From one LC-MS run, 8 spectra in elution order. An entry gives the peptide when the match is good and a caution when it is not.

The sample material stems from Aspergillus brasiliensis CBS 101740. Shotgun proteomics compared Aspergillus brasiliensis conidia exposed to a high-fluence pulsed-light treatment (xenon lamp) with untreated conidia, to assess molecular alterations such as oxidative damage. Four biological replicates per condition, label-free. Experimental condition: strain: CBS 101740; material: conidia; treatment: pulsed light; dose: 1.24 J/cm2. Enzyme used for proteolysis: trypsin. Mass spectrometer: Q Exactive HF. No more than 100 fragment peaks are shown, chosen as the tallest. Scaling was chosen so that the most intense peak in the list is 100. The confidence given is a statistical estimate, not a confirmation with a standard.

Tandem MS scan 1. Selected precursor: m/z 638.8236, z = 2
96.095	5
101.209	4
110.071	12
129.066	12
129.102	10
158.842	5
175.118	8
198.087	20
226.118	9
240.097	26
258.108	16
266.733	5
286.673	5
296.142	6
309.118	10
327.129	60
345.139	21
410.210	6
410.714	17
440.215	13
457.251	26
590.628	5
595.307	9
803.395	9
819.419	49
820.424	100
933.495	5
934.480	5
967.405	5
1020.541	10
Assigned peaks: 110.071 = imm(H); 175.118 = y1; 226.118 = internal PQ; 240.097 = b2-H2O; 258.108 = b2; 327.129 = b3-H2O; 345.139 = b3; 410.210 = y7²⁺; 440.215 = b4-H2O; 457.251 = y4; 819.419 = y7
Rank 1: [Acetyl]-SQSIPQHPGQR [0.99]
Modified residues: acetylation on the N-terminus
Formula: C53H85N19O18
Error: +0.5 ppm
Intensity explained: 50%
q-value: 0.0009
Stretches of unproven order: S1-Q2, P5-H7, P8-Q10

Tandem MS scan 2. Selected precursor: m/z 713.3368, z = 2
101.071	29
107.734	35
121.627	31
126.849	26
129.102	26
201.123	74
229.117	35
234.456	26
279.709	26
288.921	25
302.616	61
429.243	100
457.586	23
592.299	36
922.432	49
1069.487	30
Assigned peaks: 101.071 = imm(Q); 129.102 = y1-H2O; 201.123 = a2; 229.117 = b2; 429.243 = y4; 592.299 = y5; 922.432 = y8; 1069.487 = y9
Rank 1: VEQFSNEYPNAK [0.90]
Modified residues: none
Formula: C63H92N16O22
Error: +1.3 ppm
Intensity explained: 60%
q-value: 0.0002
Stretches of unproven order: V1-E2, S5-E7, P9-K12

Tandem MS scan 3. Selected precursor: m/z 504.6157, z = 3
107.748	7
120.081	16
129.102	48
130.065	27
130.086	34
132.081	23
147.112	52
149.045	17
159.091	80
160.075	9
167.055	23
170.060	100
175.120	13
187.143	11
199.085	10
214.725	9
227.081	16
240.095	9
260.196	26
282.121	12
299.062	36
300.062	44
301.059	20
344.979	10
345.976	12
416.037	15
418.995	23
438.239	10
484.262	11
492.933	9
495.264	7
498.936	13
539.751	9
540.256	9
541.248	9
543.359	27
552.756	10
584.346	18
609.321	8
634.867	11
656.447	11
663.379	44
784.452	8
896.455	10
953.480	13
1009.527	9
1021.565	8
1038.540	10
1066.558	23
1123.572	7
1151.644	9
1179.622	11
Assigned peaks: 129.102 = y1-H2O; 130.086 = y1-NH3; 147.112 = y1; 159.091 = imm(W); 187.143 = y3²⁺; 260.196 = y2; 498.936 = p-NH3³⁺; 584.346 = y11²⁺; 634.867 = y12²⁺; 663.379 = y13²⁺; 784.452 = y7
Rank 1: WGTGAVRPEQGLLK [0.99]
Modified residues: none
Formula: C68H110N20O19
Error: -0.2 ppm
Intensity explained: 34%
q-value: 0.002
Stretches of unproven order: G4-R7, P8-G11

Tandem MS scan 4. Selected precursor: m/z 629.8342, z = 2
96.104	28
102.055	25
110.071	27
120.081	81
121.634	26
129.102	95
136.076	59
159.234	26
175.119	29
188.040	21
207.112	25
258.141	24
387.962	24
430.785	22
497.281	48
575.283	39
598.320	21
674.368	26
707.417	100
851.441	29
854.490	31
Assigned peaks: 120.081 = imm(F); 175.119 = y1; 258.141 = b3; 497.281 = y5; 707.417 = y7; 854.490 = y8
Rank 1: LSGM[Oxidation]FPLPGAPR [0.90]
Modified residues: oxidation on M4
Formula: C57H91N15O15S
Error: -0.1 ppm
Intensity explained: 39%
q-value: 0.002
Stretches of unproven order: L1-G3, P6-L7, P8-P11

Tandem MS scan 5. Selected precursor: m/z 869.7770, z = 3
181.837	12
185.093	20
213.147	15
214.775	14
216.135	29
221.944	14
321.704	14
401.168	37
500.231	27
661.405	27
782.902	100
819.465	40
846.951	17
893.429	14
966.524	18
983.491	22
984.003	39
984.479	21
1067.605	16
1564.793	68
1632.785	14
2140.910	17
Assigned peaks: 185.093 = internal PS; 216.135 = internal SK; 401.168 = internal PSTD; 500.231 = internal PSTDV; 661.405 = y5; 782.902 = y14²⁺; 819.465 = y7; 846.951 = y15²⁺; 966.524 = y8; 983.491 = y17²⁺; 1067.605 = y9; 1564.793 = y14
Rank 1: AAPSTDVWSKPPSTDTFSAPILYR [0.90]
Modified residues: none
Formula: C119H179N29O37
Error: +2.9 ppm
Intensity explained: 71%
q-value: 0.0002
Stretches of unproven order: A1-V7, W8-S9, P11-D15, S18-A19, P20-R24

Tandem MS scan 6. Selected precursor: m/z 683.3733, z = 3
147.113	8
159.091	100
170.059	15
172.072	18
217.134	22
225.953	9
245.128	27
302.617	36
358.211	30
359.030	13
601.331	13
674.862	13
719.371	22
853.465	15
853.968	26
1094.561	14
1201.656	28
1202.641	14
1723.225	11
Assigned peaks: 147.113 = y1; 159.091 = imm(W); 217.134 = internal PF-CO; 245.128 = internal PF; 358.211 = internal PFL; 601.331 = b10²⁺; 674.862 = y11²⁺; 719.371 = y6; 853.465 = y14²⁺; 853.968 = y14²⁺+i; 1201.656 = b10
Rank 1: GVWPFLFPEKKPDFNVK [0.90]
Modified residues: none
Formula: C102H146N22O23
Error: +2.4 ppm
Intensity explained: 70%
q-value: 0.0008
Stretches of unproven order: G1-W3, P4-L6, F7-K10, P12-V16

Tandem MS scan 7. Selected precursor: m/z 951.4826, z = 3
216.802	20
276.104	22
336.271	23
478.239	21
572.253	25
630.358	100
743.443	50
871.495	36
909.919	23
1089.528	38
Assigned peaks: 630.358 = y6; 743.443 = y7; 871.495 = y8; 1089.528 = b9
Rank 1: LTDNFNRVEWTISNYQQLPSSAIR [0.60]

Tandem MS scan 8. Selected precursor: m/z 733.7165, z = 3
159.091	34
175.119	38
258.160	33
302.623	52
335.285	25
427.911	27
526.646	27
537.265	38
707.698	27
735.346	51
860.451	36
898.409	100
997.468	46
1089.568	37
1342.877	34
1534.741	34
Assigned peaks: 735.346 = y7; 860.451 = b7; 898.409 = y8; 997.468 = y9; 1089.568 = b9
Rank 1: FTNRDIITQIVYSEISGDK [0.90]
Modified residues: none
Formula: C97H155N25O33
Error: +2.6 ppm
Intensity explained: 42%
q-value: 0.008
Stretches of unproven order: F1-I7, T8-Q9, S13-K19